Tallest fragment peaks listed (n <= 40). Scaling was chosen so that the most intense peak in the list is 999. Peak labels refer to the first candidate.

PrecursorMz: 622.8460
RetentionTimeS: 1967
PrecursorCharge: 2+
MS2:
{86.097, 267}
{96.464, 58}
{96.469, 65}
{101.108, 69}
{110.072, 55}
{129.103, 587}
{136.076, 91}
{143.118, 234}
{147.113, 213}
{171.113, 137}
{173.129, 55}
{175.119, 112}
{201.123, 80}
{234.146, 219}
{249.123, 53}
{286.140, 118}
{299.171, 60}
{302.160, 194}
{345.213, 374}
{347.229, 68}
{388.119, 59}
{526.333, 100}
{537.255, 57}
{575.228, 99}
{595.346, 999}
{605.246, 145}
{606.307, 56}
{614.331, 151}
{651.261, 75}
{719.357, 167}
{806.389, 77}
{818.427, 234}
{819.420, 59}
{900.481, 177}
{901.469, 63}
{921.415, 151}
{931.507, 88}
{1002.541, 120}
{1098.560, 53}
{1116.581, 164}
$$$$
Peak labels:
y1	147.113
y3	345.213
y7	719.357
y8	818.427
y9	931.507
y10	1002.541
y11	1116.581
b5	526.333
b9	900.481
b11	1098.560
y1-H2O	129.103
b6-H2O	595.346
a1	101.108
precursor-NH3^2	614.331
internal-NAL	299.171
imm. L/I	86.097
Potential peptides:
* KNALVSATDPTK	secure, 99%
Mods: none
Chemical formula: C53H93N15O19
Calculated monoisotopic mass: 1243.6772 Da
Precursor mass error: +0.2 ppm
Cleavages seen: 7 of 11
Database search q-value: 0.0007
Source protein: AMP-binding protein (WBGene00099433, A0A2A6CA51)
Protein positions: 35-46
Protein's organism: Pristionchus pacificus
Order not shown by the fragments: S6-D9, P10-T11

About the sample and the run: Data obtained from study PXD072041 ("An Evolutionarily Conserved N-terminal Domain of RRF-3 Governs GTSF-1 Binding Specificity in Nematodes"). The study's record names Caenorhabditis briggsae and Pristionchus pacificus. Conditions of this sample: material: whole animals (gravid adults); genotype: wild type; treatment: IgG control (rabbit IgG); time: adult; extract: immunoprecipitation. Proteolytic enzyme: trypsin. Acquisition details: instrument Q Exactive Plus, fragmentation HCD.